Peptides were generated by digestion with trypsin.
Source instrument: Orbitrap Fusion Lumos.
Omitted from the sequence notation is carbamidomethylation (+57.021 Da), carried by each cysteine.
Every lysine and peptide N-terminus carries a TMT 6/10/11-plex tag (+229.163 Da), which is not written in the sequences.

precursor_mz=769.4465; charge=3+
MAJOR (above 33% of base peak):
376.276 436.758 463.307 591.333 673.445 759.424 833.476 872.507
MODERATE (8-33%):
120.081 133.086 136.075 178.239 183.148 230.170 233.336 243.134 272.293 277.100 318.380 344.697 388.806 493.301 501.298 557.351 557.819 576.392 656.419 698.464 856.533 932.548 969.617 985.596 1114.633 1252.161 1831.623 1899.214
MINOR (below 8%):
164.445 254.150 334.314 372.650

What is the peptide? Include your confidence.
{"VFDPALLEFLVCPLSK": 0.99}

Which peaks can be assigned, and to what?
{"b6": 872.507, "y4": 673.445, "y5": 833.476, "b5": 759.424, "b3": 591.333, "y1": 376.276, "y2": 463.307, "imm(F)": 120.081, "b8": 1114.633, "y4-NH3": 656.419, "LE internal": 243.134, "y6": 932.548, "cleaved tag": 230.170, "b7": 985.596, "y3": 576.392}

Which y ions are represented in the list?
y1, y2, y3, y4, y5 and y6.